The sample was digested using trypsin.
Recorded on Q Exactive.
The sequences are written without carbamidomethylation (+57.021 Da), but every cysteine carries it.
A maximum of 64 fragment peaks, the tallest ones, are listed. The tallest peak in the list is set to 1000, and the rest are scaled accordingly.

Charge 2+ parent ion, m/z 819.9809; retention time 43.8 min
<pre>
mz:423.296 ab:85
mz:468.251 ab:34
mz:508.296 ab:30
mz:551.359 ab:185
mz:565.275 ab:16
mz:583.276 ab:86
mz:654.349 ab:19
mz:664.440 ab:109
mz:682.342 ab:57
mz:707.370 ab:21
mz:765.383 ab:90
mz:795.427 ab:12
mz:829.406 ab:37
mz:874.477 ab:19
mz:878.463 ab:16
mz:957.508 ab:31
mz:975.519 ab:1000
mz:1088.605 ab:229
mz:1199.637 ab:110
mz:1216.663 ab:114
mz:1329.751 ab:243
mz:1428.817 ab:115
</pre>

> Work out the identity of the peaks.
423.296 b4
468.251 internal PIGAE
551.359 b5
583.276 internal PIGAED
664.440 b6
765.383 y7
878.463 y8
957.508 y9-H2O
975.519 y9
1088.605 y10
1199.637 y11-NH3
1216.663 y11
1329.751 y12
1428.817 y13

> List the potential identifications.
PLVLQIPIGAEDVFK 0.99

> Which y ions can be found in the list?
y7, y8, y9, y10, y11, y12 and y13.

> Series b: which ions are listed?
b4, b5 and b6.

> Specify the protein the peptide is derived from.
Elongation factor G, chloroplastic (CPEFG, Q9SI75), residues 245 to 259; the same sequence is also encoded elsewhere (other genes: 3).

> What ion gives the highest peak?
Ion y9 is the peak at m/z 975.519: the last 9 residues (PIGAEDVFK), charge 1+.